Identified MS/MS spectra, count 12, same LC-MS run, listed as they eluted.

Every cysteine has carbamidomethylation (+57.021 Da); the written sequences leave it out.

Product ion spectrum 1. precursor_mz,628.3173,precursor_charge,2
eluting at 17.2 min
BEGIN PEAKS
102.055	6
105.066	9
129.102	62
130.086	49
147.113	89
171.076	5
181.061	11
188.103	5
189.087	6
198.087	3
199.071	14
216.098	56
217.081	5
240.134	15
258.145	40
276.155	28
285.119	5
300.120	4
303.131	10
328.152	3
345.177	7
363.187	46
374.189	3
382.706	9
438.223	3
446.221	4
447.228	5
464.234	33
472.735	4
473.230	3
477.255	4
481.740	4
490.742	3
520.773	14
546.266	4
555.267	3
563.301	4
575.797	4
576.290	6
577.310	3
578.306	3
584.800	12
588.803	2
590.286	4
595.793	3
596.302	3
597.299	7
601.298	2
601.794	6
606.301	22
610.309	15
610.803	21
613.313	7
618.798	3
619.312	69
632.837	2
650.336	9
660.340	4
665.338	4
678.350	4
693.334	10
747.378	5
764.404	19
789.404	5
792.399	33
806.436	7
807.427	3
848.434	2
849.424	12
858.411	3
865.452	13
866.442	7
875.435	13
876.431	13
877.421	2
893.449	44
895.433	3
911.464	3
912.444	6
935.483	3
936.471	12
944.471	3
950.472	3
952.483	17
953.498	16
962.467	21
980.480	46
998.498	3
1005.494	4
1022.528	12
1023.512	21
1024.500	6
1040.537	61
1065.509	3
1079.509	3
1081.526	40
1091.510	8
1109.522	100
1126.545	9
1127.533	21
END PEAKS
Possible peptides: {"SQSFRSVTSEK": 0.99}
Modifications: none; Mass error: -0.3 ppm; Stretches of unproven order: none
Annotation:
y1: 147.113
y2: 276.155
y3: 363.187
y4: 464.234
y5: 563.301
y6: 650.336
y7: 806.436
y8: 953.498
y8²⁺: 477.255
y9: 1040.537
y9²⁺: 520.773
y10²⁺: 584.800
b2: 216.098
b3: 303.131
b5: 606.301
b6: 693.334
b7: 792.399
b8: 893.449
b8²⁺: 447.228
b9: 980.480
b9²⁺: 490.742
b10: 1109.522
b10²⁺: 555.267
y1-H2O: 129.102
y1-NH3: 130.086
y2-H2O: 258.145
y3-H2O: 345.177
y4-H2O: 446.221
y7-NH3: 789.404
y8-NH3: 936.471
y9-H2O: 1022.528
y9-NH3: 1023.512
y10-H2O²⁺: 575.797
y10-NH3²⁺: 576.290
b2-H2O: 198.087
b2-NH3: 199.071
b3-H2O: 285.119
b8-H2O: 875.435
b8-NH3: 876.431
b8-H2O²⁺: 438.223
b9-H2O: 962.467
b9-H2O²⁺: 481.740
b10-H2O: 1091.510
b10-H2O²⁺: 546.266
a2: 188.103
a5: 578.306
a6: 665.338
a7: 764.404
a8: 865.452
a9: 952.483
a10: 1081.526
precursor-H2O²⁺: 619.312
internal TS-H2O: 171.076
internal TS: 189.087
internal SE: 217.081
immonium E: 102.055

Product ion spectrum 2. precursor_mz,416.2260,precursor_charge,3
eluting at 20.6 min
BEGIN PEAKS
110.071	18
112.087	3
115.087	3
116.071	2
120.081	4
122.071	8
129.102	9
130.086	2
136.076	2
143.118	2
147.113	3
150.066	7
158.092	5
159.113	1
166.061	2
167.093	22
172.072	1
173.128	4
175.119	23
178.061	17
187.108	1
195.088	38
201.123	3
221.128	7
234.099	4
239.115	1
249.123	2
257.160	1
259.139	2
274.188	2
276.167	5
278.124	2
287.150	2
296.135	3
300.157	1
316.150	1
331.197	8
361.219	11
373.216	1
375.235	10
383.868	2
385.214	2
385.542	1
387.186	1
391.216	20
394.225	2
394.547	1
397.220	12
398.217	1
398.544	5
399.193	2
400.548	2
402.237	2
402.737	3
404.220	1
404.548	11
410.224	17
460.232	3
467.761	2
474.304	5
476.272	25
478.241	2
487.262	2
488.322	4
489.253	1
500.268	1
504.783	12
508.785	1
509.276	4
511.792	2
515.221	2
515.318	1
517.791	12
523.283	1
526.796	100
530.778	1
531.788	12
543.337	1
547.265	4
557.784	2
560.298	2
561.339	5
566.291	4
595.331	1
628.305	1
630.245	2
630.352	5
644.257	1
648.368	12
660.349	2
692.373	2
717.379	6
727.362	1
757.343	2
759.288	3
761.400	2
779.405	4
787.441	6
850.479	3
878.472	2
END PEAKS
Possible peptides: {"GHTFRSSLSVR": 0.99}
Modifications: none; Mass error: -1.3 ppm; Stretches of unproven order: none
Annotation:
y1: 175.119
y2: 274.188
y3: 361.219
y4: 474.304
y5: 561.339
y6: 648.368
y7²⁺: 402.737
y8²⁺: 476.272
y9²⁺: 526.796
y10²⁺: 595.331
y10³⁺: 397.220
b2: 195.088
b3: 296.135
b5²⁺: 300.157
b7²⁺: 387.186
y1-NH3: 158.092
y2-NH3: 257.160
y6-H2O: 630.352
y7-NH3: 787.441
y7-NH3²⁺: 394.225
y8-NH3²⁺: 467.761
y9-H2O²⁺: 517.791
b3-H2O: 278.124
b9-H2O²⁺: 478.241
a2: 167.093
precursor-H2O³⁺: 410.224
internal SV-CO: 159.113
internal SL-CO: 173.128
internal SV: 187.108
internal SL: 201.123
internal TF-CO: 221.128
internal HT: 239.115
internal TF: 249.123
immonium H: 110.071
immonium R-NH3: 112.087
immonium F: 120.081

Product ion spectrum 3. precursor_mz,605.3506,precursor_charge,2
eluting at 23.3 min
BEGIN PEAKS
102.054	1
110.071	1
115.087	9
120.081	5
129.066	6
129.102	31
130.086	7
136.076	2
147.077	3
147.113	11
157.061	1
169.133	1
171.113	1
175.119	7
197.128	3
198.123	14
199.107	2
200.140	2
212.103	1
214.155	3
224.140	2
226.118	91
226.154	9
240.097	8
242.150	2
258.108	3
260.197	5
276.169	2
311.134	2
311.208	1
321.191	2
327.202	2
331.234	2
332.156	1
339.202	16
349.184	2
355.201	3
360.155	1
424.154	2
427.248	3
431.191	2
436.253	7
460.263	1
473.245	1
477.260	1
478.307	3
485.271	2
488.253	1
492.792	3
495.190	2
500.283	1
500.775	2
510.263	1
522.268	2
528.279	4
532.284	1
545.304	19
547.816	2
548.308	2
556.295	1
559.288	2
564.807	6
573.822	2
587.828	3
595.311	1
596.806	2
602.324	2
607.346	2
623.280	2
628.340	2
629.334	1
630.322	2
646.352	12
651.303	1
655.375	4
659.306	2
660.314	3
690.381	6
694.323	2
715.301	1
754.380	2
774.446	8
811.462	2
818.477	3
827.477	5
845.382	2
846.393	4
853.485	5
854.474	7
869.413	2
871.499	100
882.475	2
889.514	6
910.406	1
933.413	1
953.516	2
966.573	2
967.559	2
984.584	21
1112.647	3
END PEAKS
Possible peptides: {"PQLPKTPVSSR": 0.99}
Modifications: none; Mass error: -0.9 ppm; Stretches of unproven order: P7-V8
Annotation:
y1: 175.119
y3: 349.184
y5: 545.304
y6: 646.352
y7: 774.446
y8: 871.499
y9: 984.584
y9²⁺: 492.792
y10: 1112.647
b2: 226.118
b3: 339.202
b4: 436.253
y3-NH3: 332.156
y5-NH3: 528.279
y6-H2O: 628.340
y8-H2O: 853.485
y8-NH3: 854.474
y8-H2O²⁺: 427.248
y9-H2O: 966.573
y9-NH3: 967.559
y10-H2O²⁺: 547.816
y10-NH3²⁺: 548.308
b3-H2O: 321.191
a2: 198.123
a3: 311.208
internal PV-CO: 169.133
internal TP-CO: 171.113
internal PV: 197.128
internal TP: 199.107
internal QL-CO: 214.155
internal PK: 226.154
internal QL: 242.150
internal PKT: 327.202

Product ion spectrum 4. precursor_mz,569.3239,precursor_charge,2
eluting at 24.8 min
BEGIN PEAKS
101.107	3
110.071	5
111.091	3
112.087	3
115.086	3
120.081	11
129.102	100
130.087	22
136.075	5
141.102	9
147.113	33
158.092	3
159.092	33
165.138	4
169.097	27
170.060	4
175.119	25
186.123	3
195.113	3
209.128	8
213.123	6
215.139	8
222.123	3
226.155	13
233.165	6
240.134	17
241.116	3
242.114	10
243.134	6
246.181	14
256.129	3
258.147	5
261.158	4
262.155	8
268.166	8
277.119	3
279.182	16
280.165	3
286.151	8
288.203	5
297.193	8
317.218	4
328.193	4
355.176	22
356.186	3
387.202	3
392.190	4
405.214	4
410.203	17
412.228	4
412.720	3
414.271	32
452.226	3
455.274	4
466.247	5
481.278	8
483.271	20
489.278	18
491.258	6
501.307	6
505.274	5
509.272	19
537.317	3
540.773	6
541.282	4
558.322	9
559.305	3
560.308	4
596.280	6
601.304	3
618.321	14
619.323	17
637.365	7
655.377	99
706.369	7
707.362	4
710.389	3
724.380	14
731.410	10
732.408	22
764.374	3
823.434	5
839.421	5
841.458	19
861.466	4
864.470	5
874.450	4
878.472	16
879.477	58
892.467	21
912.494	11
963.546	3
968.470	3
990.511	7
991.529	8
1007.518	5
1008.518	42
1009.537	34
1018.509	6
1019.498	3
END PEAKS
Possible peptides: {"KPAWPGSPAVK": 0.99}
Modifications: none; Mass error: -0.9 ppm; Stretches of unproven order: none
Annotation:
y1: 147.113
y2: 246.181
y3: 317.218
y4: 414.271
y5: 501.307
y6: 558.322
y7: 655.377
y7²⁺: 328.193
y8: 841.458
y9: 912.494
y10: 1009.537
y10²⁺: 505.274
b2: 226.155
b3: 297.193
b4: 483.271
b7: 724.380
b9: 892.467
b10: 991.529
y1-H2O: 129.102
y1-NH3: 130.087
y7-H2O: 637.365
y8-H2O²⁺: 412.228
y8-NH3²⁺: 412.720
b2-NH3: 209.128
b3-H2O: 279.182
b3-NH3: 280.165
b4-NH3: 466.247
b7-H2O: 706.369
b9-H2O: 874.450
a1: 101.107
a4: 455.274
a9: 864.470
a10: 963.546
internal PA-CO: 141.102
internal PA: 169.097
internal PGS: 242.114
internal SPA: 256.129
internal PAV: 268.166
internal PAW: 355.176
internal PGSPA: 410.203
internal PAWP: 452.226
internal PGSPAV: 509.272
internal PAWPGS: 596.280
immonium W: 159.092

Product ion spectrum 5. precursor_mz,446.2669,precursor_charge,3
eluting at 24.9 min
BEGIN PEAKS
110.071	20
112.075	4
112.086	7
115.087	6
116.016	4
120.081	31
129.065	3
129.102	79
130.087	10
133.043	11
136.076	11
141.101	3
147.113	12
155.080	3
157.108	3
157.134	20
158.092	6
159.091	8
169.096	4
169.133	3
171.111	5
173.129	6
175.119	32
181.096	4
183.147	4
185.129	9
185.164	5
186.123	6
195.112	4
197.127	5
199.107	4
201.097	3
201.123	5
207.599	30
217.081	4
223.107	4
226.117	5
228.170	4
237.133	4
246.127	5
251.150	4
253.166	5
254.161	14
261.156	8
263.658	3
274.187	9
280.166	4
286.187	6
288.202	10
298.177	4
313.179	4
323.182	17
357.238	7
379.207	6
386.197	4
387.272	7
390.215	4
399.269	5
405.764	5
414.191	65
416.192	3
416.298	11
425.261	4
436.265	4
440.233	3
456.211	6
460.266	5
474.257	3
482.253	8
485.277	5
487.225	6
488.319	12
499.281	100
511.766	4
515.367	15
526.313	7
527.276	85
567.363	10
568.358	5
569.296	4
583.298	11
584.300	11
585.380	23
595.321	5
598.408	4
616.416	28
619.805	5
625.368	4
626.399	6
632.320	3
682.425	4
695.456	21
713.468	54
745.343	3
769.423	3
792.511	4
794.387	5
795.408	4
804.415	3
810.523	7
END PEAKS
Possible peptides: {"RPCLPPTVLRK": 0.99}
Modifications: only the fixed ones; Mass error: -1.5 ppm; Stretches of unproven order: R1-P2, L9-R10
Annotation:
y1: 147.113
y3: 416.298
y4: 515.367
y5: 616.416
y6: 713.468
y6²⁺: 357.238
y7: 810.523
y7²⁺: 405.764
b2: 254.161
b3: 414.191
b3²⁺: 207.599
b4: 527.276
y1-H2O: 129.102
y1-NH3: 130.087
y2-NH3: 286.187
y3-NH3: 399.269
y5-H2O: 598.408
y6-H2O: 695.456
y7-H2O: 792.511
b2-NH3: 237.133
b7-H2O: 804.415
a3: 386.197
a4: 499.281
internal PTV-H2O: 280.166
internal PTV: 298.177
internal PTVLR: 567.363
immonium R-NH3: 112.086
immonium C(cam): 133.043

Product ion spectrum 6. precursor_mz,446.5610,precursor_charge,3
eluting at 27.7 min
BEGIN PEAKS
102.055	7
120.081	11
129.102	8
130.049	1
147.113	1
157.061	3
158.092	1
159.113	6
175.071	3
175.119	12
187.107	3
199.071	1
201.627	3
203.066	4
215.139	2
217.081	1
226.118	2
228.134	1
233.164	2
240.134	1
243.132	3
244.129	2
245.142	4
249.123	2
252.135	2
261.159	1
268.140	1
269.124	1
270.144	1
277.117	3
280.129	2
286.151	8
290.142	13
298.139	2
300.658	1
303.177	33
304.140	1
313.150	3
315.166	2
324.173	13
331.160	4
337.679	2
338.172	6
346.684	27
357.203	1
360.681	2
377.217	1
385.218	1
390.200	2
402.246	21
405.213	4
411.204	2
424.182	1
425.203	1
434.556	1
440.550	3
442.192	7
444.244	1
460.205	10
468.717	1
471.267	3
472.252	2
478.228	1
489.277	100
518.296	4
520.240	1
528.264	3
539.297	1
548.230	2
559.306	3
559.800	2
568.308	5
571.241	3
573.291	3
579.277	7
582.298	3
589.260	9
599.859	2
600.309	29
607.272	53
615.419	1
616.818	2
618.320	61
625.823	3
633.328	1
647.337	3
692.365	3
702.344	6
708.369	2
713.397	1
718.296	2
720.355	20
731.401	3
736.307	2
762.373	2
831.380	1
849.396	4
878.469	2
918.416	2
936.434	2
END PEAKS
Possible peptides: {"SDKEFLESVQR": 0.99}
Modifications: none; Mass error: -0.8 ppm; Stretches of unproven order: none
Annotation:
y1: 175.119
y2: 303.177
y3: 402.246
y3²⁺: 201.627
y4: 489.277
y4²⁺: 245.142
y5: 618.320
y6: 731.401
y7: 878.469
y9²⁺: 568.308
y10²⁺: 625.823
b2: 203.066
b3: 331.160
b4: 460.205
b5: 607.272
b5²⁺: 304.140
b6: 720.355
b6²⁺: 360.681
b7: 849.396
b7²⁺: 425.203
b8: 936.434
b8²⁺: 468.717
y1-NH3: 158.092
y2-NH3: 286.151
y3-NH3: 385.218
y4-H2O: 471.267
y4-NH3: 472.252
y5-H2O: 600.309
y5-H2O²⁺: 300.658
y6-H2O: 713.397
y6-H2O²⁺: 357.203
y9-H2O²⁺: 559.306
y9-NH3²⁺: 559.800
y10-H2O²⁺: 616.818
b3-H2O: 313.150
b4-H2O: 442.192
b5-H2O: 589.260
b6-H2O: 702.344
b7-H2O: 831.380
b8-H2O: 918.416
a2: 175.071
a5: 579.277
a6: 692.365
internal SV-CO: 159.113
internal SV: 187.107
internal ES-H2O: 199.071
internal LE-CO: 215.139
internal ES: 217.081
internal VQ: 228.134
internal FL-CO: 233.164
internal LE: 243.132
internal DK: 244.129
internal EF-CO: 249.123
internal FL: 261.159
internal EF: 277.117
internal SVQ: 315.166
internal EFL: 390.200
internal KEF: 405.213
internal KEFL: 518.296
internal DKEF: 520.240
immonium E: 102.055
immonium F: 120.081

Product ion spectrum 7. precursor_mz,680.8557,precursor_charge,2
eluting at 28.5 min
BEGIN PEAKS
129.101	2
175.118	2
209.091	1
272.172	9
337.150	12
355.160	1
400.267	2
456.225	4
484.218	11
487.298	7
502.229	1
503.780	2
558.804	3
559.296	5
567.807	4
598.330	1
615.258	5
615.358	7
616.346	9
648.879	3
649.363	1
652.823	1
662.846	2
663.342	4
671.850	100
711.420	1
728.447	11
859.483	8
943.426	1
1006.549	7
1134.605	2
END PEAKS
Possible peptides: {"EPQFMLQSKPR": 0.99}
Modifications: none; Mass error: -0.0 ppm; Stretches of unproven order: E1-P2
Annotation:
y1: 175.118
y2: 272.172
y3: 400.267
y4: 487.298
y5: 615.358
y6: 728.447
y7: 859.483
y8: 1006.549
y8²⁺: 503.780
y9: 1134.605
y9²⁺: 567.807
b3: 355.160
b4: 502.229
y5-NH3: 598.330
y6-NH3: 711.420
y9-H2O²⁺: 558.804
y9-NH3²⁺: 559.296
b2-H2O: 209.091
b3-H2O: 337.150
b4-H2O: 484.218
b5-H2O: 615.258
b8-H2O: 943.426
precursor-H2O²⁺: 671.850

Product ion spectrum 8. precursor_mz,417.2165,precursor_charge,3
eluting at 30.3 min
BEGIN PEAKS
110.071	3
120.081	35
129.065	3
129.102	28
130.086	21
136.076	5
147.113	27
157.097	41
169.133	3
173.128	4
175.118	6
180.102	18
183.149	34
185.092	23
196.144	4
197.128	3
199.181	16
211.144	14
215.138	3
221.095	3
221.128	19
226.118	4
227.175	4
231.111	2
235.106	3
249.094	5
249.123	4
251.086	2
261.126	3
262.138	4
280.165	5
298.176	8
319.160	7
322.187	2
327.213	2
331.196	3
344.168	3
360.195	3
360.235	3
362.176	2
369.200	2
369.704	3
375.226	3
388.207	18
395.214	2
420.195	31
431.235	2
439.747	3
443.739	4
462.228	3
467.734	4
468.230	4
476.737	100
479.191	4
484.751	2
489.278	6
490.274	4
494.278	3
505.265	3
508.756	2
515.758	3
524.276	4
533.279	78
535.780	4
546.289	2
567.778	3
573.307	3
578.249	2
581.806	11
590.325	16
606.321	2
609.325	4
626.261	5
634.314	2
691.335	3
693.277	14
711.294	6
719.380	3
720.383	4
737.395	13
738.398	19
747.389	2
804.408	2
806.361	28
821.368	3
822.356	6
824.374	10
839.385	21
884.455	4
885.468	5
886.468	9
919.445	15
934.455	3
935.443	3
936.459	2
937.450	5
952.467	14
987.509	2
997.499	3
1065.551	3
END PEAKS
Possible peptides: {"SPLLGRFCGDK": 0.99}
Modifications: only the fixed ones; Mass error: -0.7 ppm; Stretches of unproven order: G5-R6
Annotation:
y1: 147.113
y2: 262.138
y3: 319.160
y4: 479.191
y5: 626.261
y7: 839.385
y7²⁺: 420.195
y8: 952.467
y8²⁺: 476.737
y9: 1065.551
y9²⁺: 533.279
y10²⁺: 581.806
y10³⁺: 388.207
b2: 185.092
b3: 298.176
y1-H2O: 129.102
y1-NH3: 130.086
y7-H2O: 821.368
y7-NH3: 822.356
y8-H2O: 934.455
y8-NH3: 935.443
y8-H2O²⁺: 467.734
y9-H2O²⁺: 524.276
b3-H2O: 280.165
a2: 157.097
internal PL-CO: 183.149
internal LL-CO: 199.181
internal PL: 211.144
internal LL: 227.175
internal LGR: 327.213
immonium F: 120.081

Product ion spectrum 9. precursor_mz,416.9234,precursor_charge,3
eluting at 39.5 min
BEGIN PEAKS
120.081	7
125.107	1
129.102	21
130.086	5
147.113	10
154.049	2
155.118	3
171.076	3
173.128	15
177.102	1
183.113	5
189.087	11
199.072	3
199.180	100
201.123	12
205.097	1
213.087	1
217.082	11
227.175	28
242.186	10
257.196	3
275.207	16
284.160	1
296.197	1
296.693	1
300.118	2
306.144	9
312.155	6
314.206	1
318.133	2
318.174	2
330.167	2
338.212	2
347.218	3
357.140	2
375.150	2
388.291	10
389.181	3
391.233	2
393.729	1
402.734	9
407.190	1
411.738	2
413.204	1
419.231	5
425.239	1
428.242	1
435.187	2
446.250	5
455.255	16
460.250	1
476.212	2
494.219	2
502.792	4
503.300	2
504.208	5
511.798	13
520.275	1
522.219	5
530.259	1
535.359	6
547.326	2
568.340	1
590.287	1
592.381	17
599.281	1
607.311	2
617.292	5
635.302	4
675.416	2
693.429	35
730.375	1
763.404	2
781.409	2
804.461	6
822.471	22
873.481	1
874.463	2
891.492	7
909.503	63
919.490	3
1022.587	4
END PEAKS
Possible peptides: {"LLLSETGFLKK": 0.99}
Modifications: none; Mass error: -0.4 ppm; Stretches of unproven order: none
Annotation:
y1: 147.113
y2: 275.207
y3: 388.291
y4: 535.359
y5: 592.381
y5²⁺: 296.693
y6: 693.429
y6²⁺: 347.218
y7: 822.471
y7²⁺: 411.738
y8: 909.503
y8²⁺: 455.255
y9: 1022.587
y9²⁺: 511.798
y10²⁺: 568.340
b2: 227.175
y1-H2O: 129.102
y1-NH3: 130.086
y2-H2O: 257.196
y6-H2O: 675.416
y6-H2O²⁺: 338.212
y7-H2O: 804.461
y7-H2O²⁺: 402.734
y8-H2O: 891.492
y8-H2O²⁺: 446.250
y9-H2O²⁺: 502.792
a2: 199.180
internal LS-CO: 173.128
internal GF-CO: 177.102
internal LS-H2O: 183.113
internal SE-CO: 189.087
internal SE-H2O: 199.072
internal LS: 201.123
internal GF: 205.097
internal SE: 217.082
internal LK: 242.186
internal LLS-H2O: 296.197
internal TGF: 306.144
internal LSE-H2O: 312.155
internal LLS: 314.206
internal LSE: 330.167
internal SETG: 375.150
internal TGFL: 419.231
internal ETGF: 435.187
immonium F: 120.081

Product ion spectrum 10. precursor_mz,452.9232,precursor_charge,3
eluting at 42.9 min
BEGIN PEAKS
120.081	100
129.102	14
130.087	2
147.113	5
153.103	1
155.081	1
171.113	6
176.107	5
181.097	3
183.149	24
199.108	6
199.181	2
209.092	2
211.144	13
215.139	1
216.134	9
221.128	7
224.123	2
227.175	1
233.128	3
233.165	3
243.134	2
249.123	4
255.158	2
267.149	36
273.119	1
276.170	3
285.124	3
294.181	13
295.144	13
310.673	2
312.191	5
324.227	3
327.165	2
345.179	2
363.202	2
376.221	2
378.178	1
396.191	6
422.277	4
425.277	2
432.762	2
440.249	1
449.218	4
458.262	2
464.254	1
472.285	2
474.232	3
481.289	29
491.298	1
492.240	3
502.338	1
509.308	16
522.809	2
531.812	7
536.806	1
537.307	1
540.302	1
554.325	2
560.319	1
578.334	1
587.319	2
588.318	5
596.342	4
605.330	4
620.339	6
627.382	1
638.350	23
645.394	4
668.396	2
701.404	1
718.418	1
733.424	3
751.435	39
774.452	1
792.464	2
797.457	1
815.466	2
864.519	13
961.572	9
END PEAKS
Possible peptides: {"FFTPILESKFK": 0.99}
Modifications: none; Mass error: -0.8 ppm; Stretches of unproven order: none
Annotation:
y1: 147.113
y2: 294.181
y3: 422.277
y4: 509.308
y4²⁺: 255.158
y5: 638.350
y6: 751.435
y6²⁺: 376.221
y7: 864.519
y7²⁺: 432.762
y8: 961.572
y8²⁺: 481.289
y9²⁺: 531.812
b2: 295.144
b3: 396.191
y1-H2O: 129.102
y1-NH3: 130.087
y2-H2O: 276.170
y4-H2O: 491.298
y5-H2O: 620.339
y5-H2O²⁺: 310.673
y6-H2O: 733.424
y8-H2O²⁺: 472.285
y9-H2O²⁺: 522.809
y10-H2O²⁺: 596.342
b3-H2O: 378.178
b5-H2O: 588.318
b6-H2O: 701.404
a2: 267.149
internal TP-CO: 171.113
internal TP-H2O: 181.097
internal PI-CO: 183.149
internal TP: 199.108
internal IL-CO: 199.181
internal PI: 211.144
internal LE-CO: 215.139
internal SK: 216.134
internal FT-CO: 221.128
internal IL: 227.175
internal LE: 243.134
internal FT: 249.123
internal TPI: 312.191
internal PIL: 324.227
internal ESK-H2O: 327.165
internal ESK: 345.179
internal SKF: 363.202
internal TPIL: 425.277
internal LESK: 458.262
internal PILES: 540.302
internal PILESK: 668.396
immonium F: 120.081

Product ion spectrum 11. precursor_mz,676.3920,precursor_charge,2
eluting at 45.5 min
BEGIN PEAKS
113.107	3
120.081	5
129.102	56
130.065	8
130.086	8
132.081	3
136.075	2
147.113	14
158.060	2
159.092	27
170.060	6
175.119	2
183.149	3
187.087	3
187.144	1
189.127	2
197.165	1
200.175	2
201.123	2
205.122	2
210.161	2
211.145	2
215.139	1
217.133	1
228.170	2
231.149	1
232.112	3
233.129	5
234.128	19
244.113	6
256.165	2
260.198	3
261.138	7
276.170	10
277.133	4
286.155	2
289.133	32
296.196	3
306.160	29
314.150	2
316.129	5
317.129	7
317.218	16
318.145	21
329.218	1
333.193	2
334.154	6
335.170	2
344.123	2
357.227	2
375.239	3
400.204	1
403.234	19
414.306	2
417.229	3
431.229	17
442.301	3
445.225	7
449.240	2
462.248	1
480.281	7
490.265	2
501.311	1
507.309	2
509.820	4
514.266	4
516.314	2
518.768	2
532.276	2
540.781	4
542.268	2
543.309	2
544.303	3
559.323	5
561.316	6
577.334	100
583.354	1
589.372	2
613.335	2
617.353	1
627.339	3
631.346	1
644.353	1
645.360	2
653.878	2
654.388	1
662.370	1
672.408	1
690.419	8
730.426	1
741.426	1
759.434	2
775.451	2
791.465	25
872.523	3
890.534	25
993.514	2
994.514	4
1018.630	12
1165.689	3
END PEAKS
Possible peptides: {"WFKVTIPYGIK": 0.99}
Modifications: none; Mass error: -0.4 ppm; Stretches of unproven order: none
Annotation:
y1: 147.113
y2: 260.198
y3: 317.218
y4: 480.281
y5: 577.334
y6: 690.419
y7: 791.465
y8: 890.534
y9: 1018.630
y9²⁺: 509.820
y10: 1165.689
y10²⁺: 583.354
b2: 334.154
b3: 462.248
b4: 561.316
b5: 662.370
b6: 775.451
y1-H2O: 129.102
y1-NH3: 130.086
y8-H2O: 872.523
y9-NH3²⁺: 501.311
b3-NH3: 445.225
b4-H2O: 543.309
b5-H2O: 644.353
a2: 306.160
internal IP-CO: 183.149
internal TI-CO: 187.144
internal KV-CO: 200.175
internal VT: 201.123
internal IP: 211.145
internal TI: 215.139
internal KV: 228.170
internal FK: 276.170
internal PYG: 318.145
internal KVT: 329.218
internal FKV: 375.239
internal IPYG: 431.229
internal KVTI: 442.301
immonium F: 120.081
immonium Y: 136.075
immonium W: 159.092

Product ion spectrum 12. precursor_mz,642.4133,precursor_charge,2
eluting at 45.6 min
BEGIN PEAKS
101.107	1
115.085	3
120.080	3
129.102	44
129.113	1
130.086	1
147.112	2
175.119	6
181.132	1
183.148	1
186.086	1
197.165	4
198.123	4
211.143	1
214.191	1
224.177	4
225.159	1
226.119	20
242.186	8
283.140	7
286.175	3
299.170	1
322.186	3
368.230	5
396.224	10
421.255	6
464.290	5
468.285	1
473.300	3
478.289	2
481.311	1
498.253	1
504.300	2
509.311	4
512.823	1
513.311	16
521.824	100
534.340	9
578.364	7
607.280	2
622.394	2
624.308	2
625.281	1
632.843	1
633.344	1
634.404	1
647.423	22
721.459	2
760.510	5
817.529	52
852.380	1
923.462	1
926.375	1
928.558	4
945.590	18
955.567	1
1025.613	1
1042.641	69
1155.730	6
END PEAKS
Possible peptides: {"KLPQGIIIVFR": 0.99}
Modifications: none; Mass error: -0.4 ppm; Stretches of unproven order: none
Annotation:
y1: 175.119
y2: 322.186
y3: 421.255
y4: 534.340
y5: 647.423
y6: 760.510
y7: 817.529
y8: 945.590
y8²⁺: 473.300
y9: 1042.641
y9²⁺: 521.824
y10: 1155.730
y10²⁺: 578.364
b2: 242.186
y8-NH3: 928.558
y9-NH3: 1025.613
y9-NH3²⁺: 513.311
b2-H2O: 224.177
b2-NH3: 225.159
a1: 101.107
a2: 214.191
internal LP-CO: 183.148
internal QG: 186.086
internal PQ-CO: 198.123
internal LP: 211.143
internal PQ: 226.119
internal PQG: 283.140
internal QGI: 299.170
internal LPQG: 396.224
internal PQGII: 509.311
internal PQGIII: 622.394
immonium F: 120.080
immonium R: 129.113

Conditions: The sample: run type: standard. The technique used to fragment the peptides was HCD. Sample: chemically synthesised peptides.